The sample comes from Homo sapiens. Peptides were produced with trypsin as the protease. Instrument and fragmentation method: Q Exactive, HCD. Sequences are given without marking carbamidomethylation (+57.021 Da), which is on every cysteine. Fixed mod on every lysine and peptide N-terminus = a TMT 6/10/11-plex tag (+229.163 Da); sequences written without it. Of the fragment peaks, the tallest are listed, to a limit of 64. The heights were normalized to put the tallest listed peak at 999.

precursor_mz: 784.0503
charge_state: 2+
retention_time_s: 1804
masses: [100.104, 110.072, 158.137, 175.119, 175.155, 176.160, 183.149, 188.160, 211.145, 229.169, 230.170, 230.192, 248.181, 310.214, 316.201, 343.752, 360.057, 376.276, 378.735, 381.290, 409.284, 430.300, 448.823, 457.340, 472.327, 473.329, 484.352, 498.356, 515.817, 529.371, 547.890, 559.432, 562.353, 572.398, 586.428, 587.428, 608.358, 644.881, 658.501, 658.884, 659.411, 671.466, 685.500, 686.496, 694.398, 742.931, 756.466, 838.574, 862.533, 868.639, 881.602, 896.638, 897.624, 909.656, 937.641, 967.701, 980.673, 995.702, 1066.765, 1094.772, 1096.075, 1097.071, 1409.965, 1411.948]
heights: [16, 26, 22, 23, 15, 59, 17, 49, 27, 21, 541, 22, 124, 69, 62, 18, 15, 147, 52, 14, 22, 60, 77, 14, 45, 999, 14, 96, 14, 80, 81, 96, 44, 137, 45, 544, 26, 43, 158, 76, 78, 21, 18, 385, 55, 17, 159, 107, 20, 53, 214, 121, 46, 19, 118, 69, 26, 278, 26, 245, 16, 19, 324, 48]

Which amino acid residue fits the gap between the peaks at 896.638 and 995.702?
With a residue mass of 99.068, valine (V) matches the gap of 99.064.

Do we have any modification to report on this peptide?
Nope.

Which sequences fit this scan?
KVPLVVPK (prob. 99%)

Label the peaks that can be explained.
{"376.28": "y1 +K", "473.33": "y2 +P", "572.40": "y3 +V", "671.47": "y4 +V", "881.60": "y6 +PL", "980.67": "y7 +V", "587.43": "b1 +K", "686.50": "b2 +V", "896.64": "b4 +PL", "448.82": "b4++", "995.70": "b5 +V", "498.36": "b5++", "1094.77": "b6 +V", "547.89": "b6++", "559.43": "a1", "658.50": "a2", "868.64": "a4", "967.70": "a5", "183.15": "int(PL-CO)", "211.15": "int(PL)", "310.21": "int(VPL)", "409.28": "int(VPLV)", "230.17": "whole tag"}

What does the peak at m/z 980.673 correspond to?
The peak at m/z 980.673 is the ion y7, which here means the last 7 residues (VPLVVPK), charge 1+.

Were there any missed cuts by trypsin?
Yes, 1: after K1.

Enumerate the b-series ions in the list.
b1, b2, b4, b5 and b6.

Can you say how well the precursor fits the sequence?
By calculation the m/z is 784.0493, which means an error of +1.2 ppm.